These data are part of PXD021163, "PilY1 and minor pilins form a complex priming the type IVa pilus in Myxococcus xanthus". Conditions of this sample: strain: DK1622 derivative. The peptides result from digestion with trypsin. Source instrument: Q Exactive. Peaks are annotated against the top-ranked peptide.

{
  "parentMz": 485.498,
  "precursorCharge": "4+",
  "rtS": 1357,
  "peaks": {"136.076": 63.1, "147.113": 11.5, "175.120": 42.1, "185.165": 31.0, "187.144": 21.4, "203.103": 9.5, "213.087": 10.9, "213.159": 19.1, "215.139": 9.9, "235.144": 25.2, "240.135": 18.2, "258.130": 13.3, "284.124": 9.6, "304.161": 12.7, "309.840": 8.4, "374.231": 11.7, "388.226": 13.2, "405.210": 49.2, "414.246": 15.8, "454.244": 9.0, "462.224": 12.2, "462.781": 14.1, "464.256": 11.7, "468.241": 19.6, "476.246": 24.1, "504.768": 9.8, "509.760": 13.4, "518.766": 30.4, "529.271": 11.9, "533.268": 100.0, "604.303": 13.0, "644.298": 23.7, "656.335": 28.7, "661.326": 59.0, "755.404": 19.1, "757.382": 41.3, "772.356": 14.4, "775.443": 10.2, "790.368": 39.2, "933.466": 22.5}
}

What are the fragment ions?
175.120 y1 +R, 304.161 y2 +E, 405.210 y3 +T, 476.246 y4 +A, 533.268 y5 +G, 604.303 y6 +A, 661.326 y7 +G, 790.368 y8 +E, 775.443 b7, 388.226 b7^2, 468.241 b8^2 +C[Carbamidomethyl], 518.766 b9^2 +T, 258.130 y5-18^2, 644.298 y7-17, 772.356 y8-18, 509.760 b9-18^2, 187.144 internal-TL-28, 213.087 internal-PD, 215.139 internal-TL, 284.124 internal-PDA

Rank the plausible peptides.
IKHPDAIC[Carbamidomethyl]TLEGAGATER
Reliability: 0.99